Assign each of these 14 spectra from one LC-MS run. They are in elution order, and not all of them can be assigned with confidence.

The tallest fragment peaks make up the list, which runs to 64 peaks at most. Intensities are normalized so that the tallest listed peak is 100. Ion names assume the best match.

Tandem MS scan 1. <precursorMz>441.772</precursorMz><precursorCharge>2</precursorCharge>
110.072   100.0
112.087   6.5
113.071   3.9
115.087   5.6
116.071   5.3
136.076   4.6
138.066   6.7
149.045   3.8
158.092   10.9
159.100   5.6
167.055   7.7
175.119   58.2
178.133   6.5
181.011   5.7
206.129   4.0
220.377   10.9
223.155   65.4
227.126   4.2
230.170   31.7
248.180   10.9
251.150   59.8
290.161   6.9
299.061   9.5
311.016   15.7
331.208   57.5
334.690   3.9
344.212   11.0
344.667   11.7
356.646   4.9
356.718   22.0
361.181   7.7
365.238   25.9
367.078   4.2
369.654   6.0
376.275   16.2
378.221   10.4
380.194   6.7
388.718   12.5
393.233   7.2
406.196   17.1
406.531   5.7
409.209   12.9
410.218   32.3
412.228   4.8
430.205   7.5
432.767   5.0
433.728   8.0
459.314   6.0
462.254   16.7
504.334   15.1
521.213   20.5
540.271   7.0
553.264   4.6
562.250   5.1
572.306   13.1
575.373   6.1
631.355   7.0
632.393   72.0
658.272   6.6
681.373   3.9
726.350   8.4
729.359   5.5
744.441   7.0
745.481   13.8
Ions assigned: 376.275 [y1]; 504.334 [y3]; 575.373 [y4]; 632.393 [y5]; 745.481 [y6]; 251.150 [b2]; 290.161 [b3-H2O]; 223.155 [a2]; 432.767 [prec-H2O²⁺]; 110.072 [imm. H]; 230.170 [tag ion]
First choice: HLGAGAK[+229.1629] (confidence 0.98)
Chemical formula: C36[13C]4H68N11[15N]O10; Backbone bonds with an ion: 5 of 6; Measured neutral mass: 881.529 Da; Order taken from the database: G5-A6

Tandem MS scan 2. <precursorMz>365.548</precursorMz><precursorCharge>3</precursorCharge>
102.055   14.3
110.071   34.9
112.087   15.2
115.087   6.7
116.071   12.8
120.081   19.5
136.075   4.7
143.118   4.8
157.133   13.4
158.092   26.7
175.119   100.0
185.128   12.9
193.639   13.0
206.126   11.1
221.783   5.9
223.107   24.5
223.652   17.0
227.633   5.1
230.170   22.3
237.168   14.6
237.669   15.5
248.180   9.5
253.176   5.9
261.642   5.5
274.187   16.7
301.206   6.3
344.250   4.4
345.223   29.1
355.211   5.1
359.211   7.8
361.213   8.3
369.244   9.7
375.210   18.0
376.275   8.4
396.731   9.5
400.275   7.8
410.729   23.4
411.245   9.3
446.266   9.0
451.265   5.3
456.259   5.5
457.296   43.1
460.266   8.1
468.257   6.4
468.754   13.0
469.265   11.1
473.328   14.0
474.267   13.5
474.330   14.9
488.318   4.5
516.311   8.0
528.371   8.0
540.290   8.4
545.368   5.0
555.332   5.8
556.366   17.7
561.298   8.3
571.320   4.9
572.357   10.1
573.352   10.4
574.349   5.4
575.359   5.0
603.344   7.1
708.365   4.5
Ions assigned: 175.119 [y1]; 274.187 [y2]; 345.223 [y3]; 474.267 [y4]; 561.298 [y5]; 708.365 [y6]; 193.639 [b1²⁺]; 375.210 [b4²⁺]; 410.729 [b5²⁺]; 460.266 [b6²⁺]; 158.092 [y1-NH3]; 456.259 [y4-H2O]; 516.311 [b2-NH3]; 603.344 [b3-NH3]; 359.211 [prec-H2O³⁺]; 102.055 [imm. E]; 112.087 [imm. R-NH3]; 120.081 [imm. F]; 230.170 [tag ion]
First choice: [+229.1629]-RFSEAVR via the M+1 peak (confidence 0.90)
Chemical formula: C45[13C]4H81N14[15N]O13; Backbone bonds with an ion: 6 of 6; Measured neutral mass: 1093.622 Da (M+1 peak); Order taken from the database: none

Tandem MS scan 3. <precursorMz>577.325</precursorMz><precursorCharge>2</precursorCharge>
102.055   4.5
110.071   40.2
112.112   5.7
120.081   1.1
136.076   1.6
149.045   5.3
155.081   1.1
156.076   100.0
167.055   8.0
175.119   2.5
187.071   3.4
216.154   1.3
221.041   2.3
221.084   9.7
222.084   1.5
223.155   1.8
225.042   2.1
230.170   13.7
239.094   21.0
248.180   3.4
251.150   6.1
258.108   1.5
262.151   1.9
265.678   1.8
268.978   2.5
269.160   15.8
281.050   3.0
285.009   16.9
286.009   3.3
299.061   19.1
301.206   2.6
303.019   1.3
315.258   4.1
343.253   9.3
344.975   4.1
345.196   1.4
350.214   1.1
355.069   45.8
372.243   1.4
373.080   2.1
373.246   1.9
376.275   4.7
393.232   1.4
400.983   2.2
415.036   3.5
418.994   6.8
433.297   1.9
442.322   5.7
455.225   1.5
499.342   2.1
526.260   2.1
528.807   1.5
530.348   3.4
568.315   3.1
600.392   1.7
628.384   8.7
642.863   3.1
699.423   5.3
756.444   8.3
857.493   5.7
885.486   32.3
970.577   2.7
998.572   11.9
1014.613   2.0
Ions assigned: 156.076 [y1]; 269.160 [y2]; 455.225 [y4]; 526.260 [y5]; 343.253 [b1]; 442.322 [b2]; 499.342 [b3]; 628.384 [b4]; 699.423 [b5]; 756.444 [b6]; 885.486 [b7]; 998.572 [b8]; 251.150 [y2-H2O]; 315.258 [a1]; 600.392 [a4]; 857.493 [a7]; 970.577 [a8]; 568.315 [prec-H2O²⁺]; 187.071 [int. GE]; 258.108 [int. GEA]; 102.055 [imm. E]; 110.071 [imm. H]; 230.170 [tag ion]
First choice: [+229.1629]-IVGEAGELH (confidence 0.99)
Chemical formula: C48[13C]4H85N12[15N]O16; Backbone bonds with an ion: 8 of 8; Measured neutral mass: 1152.635 Da; Order taken from the database: none

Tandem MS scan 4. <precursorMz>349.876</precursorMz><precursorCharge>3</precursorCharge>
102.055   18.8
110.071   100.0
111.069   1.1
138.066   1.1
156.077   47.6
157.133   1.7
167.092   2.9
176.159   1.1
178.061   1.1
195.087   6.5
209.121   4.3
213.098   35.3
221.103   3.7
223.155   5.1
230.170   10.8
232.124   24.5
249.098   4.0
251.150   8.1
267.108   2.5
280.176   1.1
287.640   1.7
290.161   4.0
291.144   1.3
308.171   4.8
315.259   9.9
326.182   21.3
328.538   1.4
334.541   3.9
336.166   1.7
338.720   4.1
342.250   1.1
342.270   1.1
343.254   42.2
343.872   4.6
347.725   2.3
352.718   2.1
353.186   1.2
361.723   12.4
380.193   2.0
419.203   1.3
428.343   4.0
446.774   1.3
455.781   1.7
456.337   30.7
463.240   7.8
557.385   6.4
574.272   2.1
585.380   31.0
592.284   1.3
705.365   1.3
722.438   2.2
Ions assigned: 156.077 [y1]; 213.098 [y2]; 326.182 [y3]; 463.240 [y4]; 232.124 [y4²⁺]; 592.284 [y5]; 705.365 [y6]; 353.186 [y6²⁺]; 343.254 [b1]; 456.337 [b2]; 585.380 [b3]; 722.438 [b4]; 361.723 [b4²⁺]; 446.774 [b6²⁺]; 138.066 [y1-H2O]; 195.087 [y2-H2O]; 308.171 [y3-H2O]; 574.272 [y5-H2O]; 287.640 [y5-H2O²⁺]; 352.718 [b4-H2O²⁺]; 315.259 [a1]; 428.343 [a2]; 557.385 [a3]; 343.872 [prec-H2O³⁺]; 223.155 [int. HL-CO]; 249.098 [int. EH-H2O]; 251.150 [int. HL]; 267.108 [int. EH]; 380.193 [int. LEH]; 102.055 [imm. E]; 110.071 [imm. H]; 230.170 [tag ion]
First choice: [+229.1629]-LLEHLGH (confidence 0.99)
Chemical formula: C45[13C]4H79N12[15N]O12; Backbone bonds with an ion: 6 of 6; Measured neutral mass: 1046.606 Da; Order taken from the database: none

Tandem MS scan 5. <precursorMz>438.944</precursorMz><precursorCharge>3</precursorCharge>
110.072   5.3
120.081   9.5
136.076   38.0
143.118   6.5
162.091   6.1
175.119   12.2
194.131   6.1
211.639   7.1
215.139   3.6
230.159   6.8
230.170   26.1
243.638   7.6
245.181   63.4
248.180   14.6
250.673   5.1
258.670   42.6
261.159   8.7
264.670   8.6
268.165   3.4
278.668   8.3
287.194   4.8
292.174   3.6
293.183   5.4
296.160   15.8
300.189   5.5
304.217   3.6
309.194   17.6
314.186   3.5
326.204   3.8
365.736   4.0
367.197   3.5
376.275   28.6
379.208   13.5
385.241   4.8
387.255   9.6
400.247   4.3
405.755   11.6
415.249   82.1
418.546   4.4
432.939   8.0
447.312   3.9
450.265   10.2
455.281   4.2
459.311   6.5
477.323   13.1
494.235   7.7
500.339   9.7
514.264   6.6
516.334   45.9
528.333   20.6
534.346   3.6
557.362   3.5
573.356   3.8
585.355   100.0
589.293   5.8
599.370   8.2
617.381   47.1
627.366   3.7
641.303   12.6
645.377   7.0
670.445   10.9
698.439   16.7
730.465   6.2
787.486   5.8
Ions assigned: no ion series assigned
First choice: unassigned
Measured neutral mass: 1313.810 Da

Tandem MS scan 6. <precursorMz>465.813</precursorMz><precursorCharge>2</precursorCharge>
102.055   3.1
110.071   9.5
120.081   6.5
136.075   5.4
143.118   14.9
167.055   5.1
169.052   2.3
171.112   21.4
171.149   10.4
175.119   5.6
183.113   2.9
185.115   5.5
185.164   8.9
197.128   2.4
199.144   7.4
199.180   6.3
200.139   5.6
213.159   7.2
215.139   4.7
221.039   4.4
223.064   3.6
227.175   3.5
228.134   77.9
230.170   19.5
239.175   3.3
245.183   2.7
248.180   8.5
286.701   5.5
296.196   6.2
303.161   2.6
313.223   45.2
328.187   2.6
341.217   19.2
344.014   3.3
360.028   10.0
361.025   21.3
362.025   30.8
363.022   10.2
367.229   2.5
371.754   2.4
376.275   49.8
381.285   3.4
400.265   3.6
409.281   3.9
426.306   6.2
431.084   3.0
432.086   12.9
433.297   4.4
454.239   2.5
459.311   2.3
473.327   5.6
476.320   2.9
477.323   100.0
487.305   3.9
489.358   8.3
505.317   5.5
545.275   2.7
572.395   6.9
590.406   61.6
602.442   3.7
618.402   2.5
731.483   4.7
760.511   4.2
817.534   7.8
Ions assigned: 376.275 [y1]; 477.323 [y2]; 590.406 [y3]; 760.511 [y5]; 817.534 [y6]; 171.112 [b2]; 228.134 [b3]; 341.217 [b4]; 459.311 [y2-H2O]; 572.395 [y3-H2O]; 371.754 [y5-H2O²⁺]; 400.265 [y6-H2O²⁺]; 143.118 [a2]; 200.139 [a3]; 313.223 [a4]; 197.128 [int. LT-H2O]; 199.180 [int. LL-CO]; 215.139 [int. LT]; 227.175 [int. LL]; 230.170 [tag ion]
First choice: LGGLLTK[+229.1629] (confidence 0.99)
Chemical formula: C40[13C]4H80N9[15N]O11; Backbone bonds with an ion: 6 of 6; Measured neutral mass: 929.611 Da; Order taken from the database: none

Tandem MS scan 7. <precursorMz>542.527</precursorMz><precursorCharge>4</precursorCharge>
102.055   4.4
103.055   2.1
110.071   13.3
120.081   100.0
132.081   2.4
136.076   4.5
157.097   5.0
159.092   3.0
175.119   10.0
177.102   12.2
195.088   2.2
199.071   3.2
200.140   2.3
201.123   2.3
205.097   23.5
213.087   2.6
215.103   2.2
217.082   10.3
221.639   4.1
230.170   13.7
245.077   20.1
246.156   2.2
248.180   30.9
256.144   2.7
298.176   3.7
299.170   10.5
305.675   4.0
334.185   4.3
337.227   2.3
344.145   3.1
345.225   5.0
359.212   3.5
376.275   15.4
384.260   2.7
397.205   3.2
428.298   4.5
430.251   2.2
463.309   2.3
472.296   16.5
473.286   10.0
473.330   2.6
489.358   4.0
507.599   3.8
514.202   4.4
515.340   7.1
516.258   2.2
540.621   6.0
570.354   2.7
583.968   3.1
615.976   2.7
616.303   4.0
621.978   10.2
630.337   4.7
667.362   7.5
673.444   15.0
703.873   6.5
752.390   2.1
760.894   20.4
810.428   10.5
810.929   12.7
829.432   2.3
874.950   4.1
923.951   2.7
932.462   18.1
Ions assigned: 175.119 [y1]; 246.156 [y2]; 345.225 [y3]; 473.286 [y4]; 305.675 [y5²⁺]; 667.362 [y6]; 334.185 [y6²⁺]; 299.170 [int. QVA]; 344.145 [int. VN[+0.9840]E]; 102.055 [imm. E]; 110.071 [imm. H]; 120.081 [imm. F]; 230.170 [tag ion]
First choice: [+229.1629]-FGVN[+0.9840]EVNFSFEGHQVAR (confidence 0.20) / [+229.1629]-FGVNEVN[+0.9840]FSFEGHQVAR (confidence 0.20) / other (confidence 0.60)
Measured neutral mass: 2166.079 Da

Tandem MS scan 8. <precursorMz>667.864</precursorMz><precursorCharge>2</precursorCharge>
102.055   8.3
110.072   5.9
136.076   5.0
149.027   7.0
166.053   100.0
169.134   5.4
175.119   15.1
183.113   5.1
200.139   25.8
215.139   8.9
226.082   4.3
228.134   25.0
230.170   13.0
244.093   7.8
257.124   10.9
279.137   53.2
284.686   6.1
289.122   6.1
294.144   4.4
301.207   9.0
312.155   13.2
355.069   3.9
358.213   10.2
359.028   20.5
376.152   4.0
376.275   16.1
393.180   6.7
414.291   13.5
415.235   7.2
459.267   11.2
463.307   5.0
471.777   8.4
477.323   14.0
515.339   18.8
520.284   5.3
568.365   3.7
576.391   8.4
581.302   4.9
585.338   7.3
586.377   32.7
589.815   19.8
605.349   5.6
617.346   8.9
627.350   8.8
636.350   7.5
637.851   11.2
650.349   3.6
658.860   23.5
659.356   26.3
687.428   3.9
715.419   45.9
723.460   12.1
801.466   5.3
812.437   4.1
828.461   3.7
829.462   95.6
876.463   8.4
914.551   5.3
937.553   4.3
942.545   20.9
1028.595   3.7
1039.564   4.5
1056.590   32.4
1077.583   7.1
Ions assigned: 166.053 [y1]; 279.137 [y2]; 393.180 [y3]; 301.207 [b1]; 414.291 [b2]; 515.339 [b3]; 586.377 [b4]; 715.419 [b5]; 829.462 [b6]; 942.545 [b7]; 1056.590 [b8]; 215.139 [y2-CH4SO]; 376.152 [y3-NH3]; 568.365 [b4-H2O]; 812.437 [b6-NH3]; 1039.564 [b8-NH3]; 687.428 [a5]; 801.466 [a6]; 914.551 [a7]; 1028.595 [a8]; 658.860 [prec-H2O²⁺]; 659.356 [prec-NH3²⁺]; 200.139 [int. NI-CO]; 226.082 [int. EN-H2O]; 228.134 [int. NI]; 244.093 [int. EN]; 102.055 [imm. E]; 230.170 [tag ion]
First choice: [+229.1629]-ALTAENINIM[+15.9949] (confidence 0.99)
Chemical formula: C54[13C]4H100N13[15N]O19S; Backbone bonds with an ion: 9 of 9; Measured neutral mass: 1333.713 Da; Order taken from the database: none

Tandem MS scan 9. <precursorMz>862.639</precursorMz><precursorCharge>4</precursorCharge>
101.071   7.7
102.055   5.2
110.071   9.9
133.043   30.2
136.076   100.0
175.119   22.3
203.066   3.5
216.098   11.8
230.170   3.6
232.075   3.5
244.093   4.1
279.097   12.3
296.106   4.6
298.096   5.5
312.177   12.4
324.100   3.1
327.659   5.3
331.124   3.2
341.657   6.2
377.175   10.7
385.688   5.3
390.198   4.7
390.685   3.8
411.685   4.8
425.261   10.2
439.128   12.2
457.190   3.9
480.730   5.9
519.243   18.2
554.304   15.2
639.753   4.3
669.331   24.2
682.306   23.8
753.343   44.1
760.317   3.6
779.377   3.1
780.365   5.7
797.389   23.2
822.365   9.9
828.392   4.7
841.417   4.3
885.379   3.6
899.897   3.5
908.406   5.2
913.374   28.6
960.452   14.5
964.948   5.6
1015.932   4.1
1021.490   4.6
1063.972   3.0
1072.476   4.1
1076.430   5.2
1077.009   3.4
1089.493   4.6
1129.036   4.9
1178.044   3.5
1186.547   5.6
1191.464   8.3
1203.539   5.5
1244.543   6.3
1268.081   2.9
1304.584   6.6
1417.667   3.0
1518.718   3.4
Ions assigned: 175.119 [y1]; 312.177 [y2]; 425.261 [y3]; 554.304 [y4]; 669.331 [y5]; 797.389 [y6]; 960.452 [y7]; 480.730 [y7²⁺]; 1089.493 [y8]; 1203.539 [y9]; 1304.584 [y10]; 1417.667 [y11]; 1518.718 [y12]; 828.392 [y13²⁺]; 908.406 [y14²⁺]; 964.948 [y15²⁺]; 1021.490 [y16²⁺]; 1129.036 [y18²⁺]; 1186.547 [y19²⁺]; 1268.081 [y20²⁺]; 390.198 [b1]; 519.243 [b2]; 682.306 [b3]; 753.343 [b4]; 913.374 [b5]; 1076.430 [b6]; 1191.464 [b7]; 1015.932 [b14²⁺]; 1072.476 [b15²⁺]; 1244.543 [b18²⁺]; 779.377 [y6-H2O]; 780.365 [y6-NH3]; 390.685 [y6-NH3²⁺]; 899.897 [y14-NH3²⁺]; 1077.009 [y17-NH3²⁺]; 1178.044 [y19-NH3²⁺]; 885.379 [a5]; 203.066 [int. DS]; 216.098 [int. SQ]; 232.075 [int. AC[+57.0215]]; 244.093 [int. NE]; 279.097 [int. YD]; 296.106 [int. C[+57.0215]Y-CO]; 298.096 [int. C[+57.0215]H]; 324.100 [int. C[+57.0215]Y]; 331.124 [int. DSQ]; 439.128 [int. C[+57.0215]YD]; 101.071 [imm. Q]; 102.055 [imm. E]; 110.071 [imm. H]; 133.043 [imm. C(cam)]; 136.076 [imm. Y]; 230.170 [tag ion]
First choice: [+229.1629]-C[+57.0215]EYAC[+57.0215]YDSQLLC[+57.0215]HTLTNEYQDELHR (confidence 0.99)
Chemical formula: C143[13C]4H220N39[15N]O50S3; Backbone bonds with an ion: 23 of 24; Measured neutral mass: 3446.527 Da; Order taken from the database: S8-Q9

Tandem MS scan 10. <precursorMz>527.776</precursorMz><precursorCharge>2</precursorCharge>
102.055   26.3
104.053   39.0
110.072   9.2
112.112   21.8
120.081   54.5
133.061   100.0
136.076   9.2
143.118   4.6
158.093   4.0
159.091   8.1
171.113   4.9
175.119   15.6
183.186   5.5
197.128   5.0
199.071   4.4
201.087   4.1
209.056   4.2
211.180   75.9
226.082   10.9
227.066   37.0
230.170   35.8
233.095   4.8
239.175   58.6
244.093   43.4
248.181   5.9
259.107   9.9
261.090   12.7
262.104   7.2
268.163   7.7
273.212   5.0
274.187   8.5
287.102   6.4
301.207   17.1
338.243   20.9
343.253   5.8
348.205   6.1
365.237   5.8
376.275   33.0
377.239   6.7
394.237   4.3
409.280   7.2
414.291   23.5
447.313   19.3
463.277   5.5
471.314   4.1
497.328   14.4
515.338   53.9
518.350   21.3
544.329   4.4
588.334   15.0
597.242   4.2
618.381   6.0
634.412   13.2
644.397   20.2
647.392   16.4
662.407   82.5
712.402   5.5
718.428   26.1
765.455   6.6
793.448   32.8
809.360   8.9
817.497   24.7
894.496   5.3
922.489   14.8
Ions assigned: 133.061 [y1]; 262.104 [y2]; 301.207 [b1]; 414.291 [b2]; 515.338 [b3]; 662.407 [b4]; 793.448 [b5]; 922.489 [b6]; 244.093 [y2-H2O]; 497.328 [b3-H2O]; 644.397 [b4-H2O]; 273.212 [a1]; 634.412 [a4]; 765.455 [a5]; 894.496 [a6]; 233.095 [int. ME-CO]; 261.090 [int. ME]; 102.055 [imm. E]; 104.053 [imm. M]; 120.081 [imm. F]; 230.170 [tag ion]
First choice: [+229.1629]-ALTFMEN (confidence 0.98)
Chemical formula: C44[13C]4H76N9[15N]O14S; Backbone bonds with an ion: 6 of 6; Measured neutral mass: 1053.537 Da; Order taken from the database: none

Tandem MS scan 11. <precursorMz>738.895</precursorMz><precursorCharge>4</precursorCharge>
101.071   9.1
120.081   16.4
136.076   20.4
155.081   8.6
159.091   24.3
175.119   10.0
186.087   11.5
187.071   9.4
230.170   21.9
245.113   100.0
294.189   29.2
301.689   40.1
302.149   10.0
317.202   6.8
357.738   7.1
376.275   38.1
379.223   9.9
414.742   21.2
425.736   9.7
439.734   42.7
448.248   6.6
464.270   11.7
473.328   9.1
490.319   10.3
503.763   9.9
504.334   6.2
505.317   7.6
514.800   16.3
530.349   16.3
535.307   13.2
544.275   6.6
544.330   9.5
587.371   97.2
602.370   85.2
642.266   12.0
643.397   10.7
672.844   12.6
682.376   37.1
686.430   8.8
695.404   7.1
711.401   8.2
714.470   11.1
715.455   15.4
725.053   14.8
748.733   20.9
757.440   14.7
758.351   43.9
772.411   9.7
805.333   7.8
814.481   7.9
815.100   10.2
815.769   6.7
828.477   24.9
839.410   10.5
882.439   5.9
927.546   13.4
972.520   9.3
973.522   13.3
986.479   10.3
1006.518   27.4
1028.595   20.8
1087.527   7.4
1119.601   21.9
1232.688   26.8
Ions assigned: 376.275 [y1]; 505.317 [y2]; 602.370 [y3]; 301.689 [y3²⁺]; 715.455 [y4]; 544.330 [b3]; 643.397 [b4]; 757.440 [b5]; 828.477 [b6]; 927.546 [b7]; 1028.595 [b8]; 302.149 [int. PGF]; 544.275 [int. PGFIE]; 120.081 [imm. F]; 230.170 [tag ion]
First choice: [+229.1629]-NVTVNAVTPGFIESDM[+15.9949]TDVLPEK[+229.1629] via the M+2 peak (confidence 0.80) / [+229.1629]-NVTVNAVTP[+15.9949]GFIESDMTDVLPEK[+229.1629] via the M+2 peak (confidence 0.10)
Measured neutral mass: 2951.551 Da (M+2 peak)

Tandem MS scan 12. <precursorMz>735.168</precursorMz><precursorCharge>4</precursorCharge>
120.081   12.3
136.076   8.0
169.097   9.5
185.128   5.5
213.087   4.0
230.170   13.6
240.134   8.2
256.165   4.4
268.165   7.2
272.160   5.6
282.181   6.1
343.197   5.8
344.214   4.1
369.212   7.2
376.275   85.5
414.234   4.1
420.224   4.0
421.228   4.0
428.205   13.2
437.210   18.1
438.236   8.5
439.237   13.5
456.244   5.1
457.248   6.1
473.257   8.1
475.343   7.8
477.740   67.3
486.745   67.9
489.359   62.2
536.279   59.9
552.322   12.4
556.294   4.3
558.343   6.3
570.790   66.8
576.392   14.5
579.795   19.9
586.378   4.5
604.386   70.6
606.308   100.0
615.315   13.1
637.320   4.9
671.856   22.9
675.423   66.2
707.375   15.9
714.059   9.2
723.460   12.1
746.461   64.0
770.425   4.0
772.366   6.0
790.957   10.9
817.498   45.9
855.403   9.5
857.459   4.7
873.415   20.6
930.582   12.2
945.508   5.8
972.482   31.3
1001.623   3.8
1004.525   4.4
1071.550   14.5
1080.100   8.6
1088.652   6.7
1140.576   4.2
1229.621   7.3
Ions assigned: 376.275 [y1]; 489.359 [y2]; 604.386 [y3]; 945.508 [y6]; 473.257 [y6²⁺]; 790.957 [b9²⁺]; 586.378 [y3-H2O]; 456.244 [int. LVEN]; 120.081 [imm. F]; 136.076 [imm. Y]; 230.170 [tag ion]
First choice: [+229.1629]-FLVENYDIK[+229.1629]PITTPDEDLK[+229.1629] (confidence 0.60) / other (confidence 0.40)
Measured neutral mass: 2936.643 Da

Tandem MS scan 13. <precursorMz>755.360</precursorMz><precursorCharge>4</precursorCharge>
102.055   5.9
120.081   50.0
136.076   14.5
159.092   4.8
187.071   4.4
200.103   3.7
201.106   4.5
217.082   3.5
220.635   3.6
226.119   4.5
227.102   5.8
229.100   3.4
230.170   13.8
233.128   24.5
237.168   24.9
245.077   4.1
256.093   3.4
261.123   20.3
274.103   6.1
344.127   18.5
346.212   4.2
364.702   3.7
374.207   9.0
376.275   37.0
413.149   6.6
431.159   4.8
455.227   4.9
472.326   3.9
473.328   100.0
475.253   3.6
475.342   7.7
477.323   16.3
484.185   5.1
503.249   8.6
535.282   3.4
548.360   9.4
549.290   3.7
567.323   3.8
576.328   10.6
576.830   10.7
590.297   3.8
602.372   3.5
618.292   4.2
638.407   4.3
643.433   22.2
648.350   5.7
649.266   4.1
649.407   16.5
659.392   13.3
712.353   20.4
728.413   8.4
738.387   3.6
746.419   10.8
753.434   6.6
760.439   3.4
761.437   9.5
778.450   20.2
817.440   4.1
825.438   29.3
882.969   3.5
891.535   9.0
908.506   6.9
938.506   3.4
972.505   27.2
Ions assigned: 376.275 [y1]; 473.328 [y2]; 237.168 [y2²⁺]; 602.372 [y3]; 659.392 [y4]; 746.419 [y5]; 618.292 [y20⁴⁺]; 549.290 [b3]; 712.353 [b4]; 825.438 [b5]; 972.505 [b6]; 728.413 [y5-H2O]; 648.350 [b4-CH4SO]; 761.437 [b5-CH4SO]; 908.506 [b6-CH4SO]; 187.071 [int. GE]; 201.106 [int. PM-CO]; 217.082 [int. TD]; 227.102 [int. EP]; 229.100 [int. PM]; 245.077 [int. DE]; 256.093 [int. DSA-H2O]; 274.103 [int. DSA]; 344.127 [int. PMD]; 431.159 [int. PMDS]; 649.266 [int. PMDSAF]; 102.055 [imm. E]; 120.081 [imm. F]; 136.076 [imm. Y]; 230.170 [tag ion]
First choice: [+229.1629]-M[+15.9949]ATYIFPMDSAFYSGTDESGEPK[+229.1629] (confidence 0.90)
Chemical formula: C129[13C]8H202N26[15N]2O44S2; Backbone bonds with an ion: 9 of 22; Measured neutral mass: 3017.411 Da; Order taken from the database: M1-T3, P7-E18

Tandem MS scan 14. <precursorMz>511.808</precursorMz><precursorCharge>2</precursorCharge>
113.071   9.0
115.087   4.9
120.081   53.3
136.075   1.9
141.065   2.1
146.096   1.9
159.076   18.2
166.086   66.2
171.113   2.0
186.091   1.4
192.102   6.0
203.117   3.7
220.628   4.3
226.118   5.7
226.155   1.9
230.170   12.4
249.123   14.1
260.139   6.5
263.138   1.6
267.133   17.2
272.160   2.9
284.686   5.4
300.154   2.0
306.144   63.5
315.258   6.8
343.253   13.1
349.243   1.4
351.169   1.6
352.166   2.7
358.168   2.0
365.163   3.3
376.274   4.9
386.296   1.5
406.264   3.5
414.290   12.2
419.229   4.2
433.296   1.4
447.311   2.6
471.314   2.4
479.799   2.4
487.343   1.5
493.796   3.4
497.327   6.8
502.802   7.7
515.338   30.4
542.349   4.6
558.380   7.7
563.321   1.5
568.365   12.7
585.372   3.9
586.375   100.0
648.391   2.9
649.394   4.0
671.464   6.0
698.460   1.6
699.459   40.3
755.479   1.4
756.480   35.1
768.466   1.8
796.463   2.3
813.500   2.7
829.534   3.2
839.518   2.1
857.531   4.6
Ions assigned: 166.086 [y1]; 267.133 [y2]; 343.253 [b1]; 414.290 [b2]; 515.338 [b3]; 586.375 [b4]; 699.459 [b5]; 756.480 [b6]; 857.531 [b7]; 249.123 [y2-H2O]; 306.144 [y3-H2O]; 419.229 [y4-H2O]; 497.327 [b3-H2O]; 568.365 [b4-H2O]; 839.518 [b7-H2O]; 315.258 [a1]; 386.296 [a2]; 487.343 [a3]; 558.380 [a4]; 671.464 [a5]; 829.534 [a7]; 502.802 [prec-H2O²⁺]; 141.065 [int. GT-H2O]; 159.076 [int. GT]; 171.113 [int. LG]; 272.160 [int. LGT]; 120.081 [imm. F]; 230.170 [tag ion]
First choice: [+229.1629]-IATALGTF (confidence 0.99)
Chemical formula: C45[13C]4H80N9[15N]O13; Backbone bonds with an ion: 7 of 7; Measured neutral mass: 1021.601 Da; Order taken from the database: none

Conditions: The sample was obtained from Oceanidesulfovibrio marinus. The sample: run type: fraction series; strain: CS1; material: cells. Cleavage enzyme: trypsin. Fragmentation by HCD; spectra measured on Q Exactive Plus.